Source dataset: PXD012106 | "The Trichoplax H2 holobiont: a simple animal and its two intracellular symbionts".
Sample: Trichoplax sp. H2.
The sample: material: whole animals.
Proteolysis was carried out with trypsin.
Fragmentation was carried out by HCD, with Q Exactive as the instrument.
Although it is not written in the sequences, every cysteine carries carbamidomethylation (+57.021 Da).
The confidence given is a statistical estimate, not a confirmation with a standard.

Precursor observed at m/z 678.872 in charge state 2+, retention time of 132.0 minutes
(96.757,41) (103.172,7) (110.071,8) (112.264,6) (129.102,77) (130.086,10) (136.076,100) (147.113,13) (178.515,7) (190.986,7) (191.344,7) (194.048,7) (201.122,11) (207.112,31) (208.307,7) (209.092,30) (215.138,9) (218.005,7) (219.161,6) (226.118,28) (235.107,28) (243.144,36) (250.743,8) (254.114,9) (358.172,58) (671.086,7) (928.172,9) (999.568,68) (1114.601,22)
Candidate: NKDPITEADIIK
Confidence in the match: 90%
Alternative assignments: none
Mods: none
Matched intensity: 47%
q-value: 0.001
Observed mass: 1355.729 Da
Stretches of unproven order: N1-K2, P4-I11
Ions assigned: 129.102 [y1-18], 130.086 [y1-17], 147.113 [y1], 226.118 [b2-17], 243.144 [b2], 358.172 [b3], 999.568 [y9], 1114.601 [y10]